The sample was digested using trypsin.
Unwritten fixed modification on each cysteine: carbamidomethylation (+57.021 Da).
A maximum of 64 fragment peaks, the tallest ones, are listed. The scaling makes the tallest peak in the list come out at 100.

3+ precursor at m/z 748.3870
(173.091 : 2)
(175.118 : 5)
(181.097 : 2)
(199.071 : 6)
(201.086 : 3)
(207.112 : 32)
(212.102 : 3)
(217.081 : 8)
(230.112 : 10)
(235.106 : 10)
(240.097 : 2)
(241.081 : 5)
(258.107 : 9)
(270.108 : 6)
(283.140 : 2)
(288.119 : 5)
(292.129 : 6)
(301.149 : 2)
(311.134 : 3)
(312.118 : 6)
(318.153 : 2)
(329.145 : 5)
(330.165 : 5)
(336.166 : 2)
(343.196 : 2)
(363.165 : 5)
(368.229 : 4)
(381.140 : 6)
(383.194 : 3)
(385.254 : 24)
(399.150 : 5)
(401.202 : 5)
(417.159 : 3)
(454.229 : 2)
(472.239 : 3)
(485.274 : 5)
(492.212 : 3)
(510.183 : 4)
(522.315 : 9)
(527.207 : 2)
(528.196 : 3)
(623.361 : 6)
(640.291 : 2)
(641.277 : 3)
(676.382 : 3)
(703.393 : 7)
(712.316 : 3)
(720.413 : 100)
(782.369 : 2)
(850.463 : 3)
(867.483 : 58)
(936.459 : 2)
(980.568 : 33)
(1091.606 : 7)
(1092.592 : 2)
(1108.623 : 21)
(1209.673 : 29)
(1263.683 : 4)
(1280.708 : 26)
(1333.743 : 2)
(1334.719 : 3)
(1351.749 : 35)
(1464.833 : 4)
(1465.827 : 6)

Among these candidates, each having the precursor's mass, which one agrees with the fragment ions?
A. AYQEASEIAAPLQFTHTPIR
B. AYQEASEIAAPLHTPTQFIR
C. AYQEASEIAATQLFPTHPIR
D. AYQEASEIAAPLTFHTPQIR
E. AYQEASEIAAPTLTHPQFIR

The answer is C.

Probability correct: 0.99
Interpreted peaks:
173.091,int(AT)
175.118,y_1
199.071,int(SE-H2O)
201.086,int(EA)
207.112,a_2
212.102,int(TQ-H2O)
217.081,int(SE)
230.112,int(TQ)
235.106,b_2
240.097,int(QE-H2O)
258.107,int(QE)
270.108,int(EAS-H2O)
283.140,int(ATQ-H2O)
288.119,int(EAS)
292.129,int(YQ)
301.149,int(ATQ)
311.134,int(QEA-H2O)
318.153,int(PTH-H2O)
329.145,int(QEA)
330.165,int(SEI)
336.166,int(PTH)
343.196,int(TQL)
363.165,b_3
368.229,y_3-NH3
385.254,y_3
401.202,int(ASEI)
417.159,int(EASE)
492.212,b_4
522.315,y_4
623.361,y_5
676.382,y_12²⁺
703.393,y_6-NH3
720.413,y_6
850.463,y_7-NH3
867.483,y_7
980.568,y_8
1091.606,y_9-NH3
1108.623,y_9
1209.673,y_10
1263.683,y_11-NH3
1280.708,y_11
1333.743,y_12-H2O
1334.719,y_12-NH3
1351.749,y_12
1464.833,y_13
1465.827,y_13+i